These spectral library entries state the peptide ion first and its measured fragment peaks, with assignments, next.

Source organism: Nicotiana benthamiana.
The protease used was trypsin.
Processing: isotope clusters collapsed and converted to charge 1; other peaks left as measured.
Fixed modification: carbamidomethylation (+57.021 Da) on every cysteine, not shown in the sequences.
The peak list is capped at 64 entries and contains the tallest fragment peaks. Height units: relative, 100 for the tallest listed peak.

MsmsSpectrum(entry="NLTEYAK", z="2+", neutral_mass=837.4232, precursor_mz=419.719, ions={820.421: 19, 804.378: 46, 744.358: 9, 734.371: 14, 724.390: (9, "y(6)"), 685.330: 11, 674.408: 8, 640.313: 13, 637.276: 14, 625.293: 87, 611.303: (100, "y(5)"), 574.332: 9, 550.251: 26, 549.247: 15, 538.262: 7, 522.267: 10, 510.255: (22, "y(4)"), 458.272: 13, 411.712: 25, 409.219: 14, 401.201: 15, 394.160: (9, "internal TEY"), 381.214: (28, "y(3)"), 359.206: 9, 355.209: 8, 288.203: 54, 273.054: 8, 249.160: 9, 249.124: 9, 247.111: 9, 244.166: 16, 233.129: 9, 231.098: 11, 228.134: (18, "b(2)"), 221.128: 11, 218.150: (28, "y(2)"), 215.103: 15, 213.160: 6, 201.124: (21, "y(2)-NH3"), 200.139: (100, "a(2)"), 197.129: 8, 187.108: 83, 185.165: 11, 183.113: 20, 178.086: 9, 175.119: 76, 173.128: 27, 171.113: 7, 169.097: 12, 158.093: 9, 157.133: 8, 155.118: 16, 149.023: 10, 147.113: (54, "y(1)"), 143.118: 7, 141.102: 17, 136.076: (81, "Imm-Y"), 130.086: (26, "y(1)-NH3"), 129.102: (64, "y(1)-H2O"), 120.081: 40, 110.096: 7, 110.071: 14, 102.055: (12, "Imm-E"), 101.071: 8})
Confidence: very high, 99%